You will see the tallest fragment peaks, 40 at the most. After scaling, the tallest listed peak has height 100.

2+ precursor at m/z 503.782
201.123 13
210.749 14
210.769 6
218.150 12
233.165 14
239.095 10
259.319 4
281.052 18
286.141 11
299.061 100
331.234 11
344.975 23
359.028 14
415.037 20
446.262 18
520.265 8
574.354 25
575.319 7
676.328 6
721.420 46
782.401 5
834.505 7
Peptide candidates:
1) GDIFKDLAK	99%
Mods: none
Chemical formula: C46H75N11O14
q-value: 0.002
Protein match: Elongation factor Ts (tsf, B1XQQ0)
Stretches of unproven order: G1-D2, A8-K9
Ion assignments: 218.150 y_2, 331.234 y_3, 446.262 y_4, 574.354 y_5, 721.420 y_6, 834.505 y_7, 286.141 b_3, 676.328 b_6, 201.123 y_2-NH3

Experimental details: Organisms in this study: Synechococcus sp. and Picosynechococcus sp. PCC 7002. Sample details: strain: PCC 7002; material: cells; medium: A+ medium, 37 °C, continuous light; treatment: biotin-phenol 2.5 mM 30 min then H2O2 10 mM 1 min (APEX2 labelling); extract: streptavidin enrichment of biotinylated proteins, on-bead trypsin digest. Proteins were cut into peptides with trypsin. For these measurements the instrument was Q Exactive HF-X. Note that fragments of known charge are reported as if singly charged.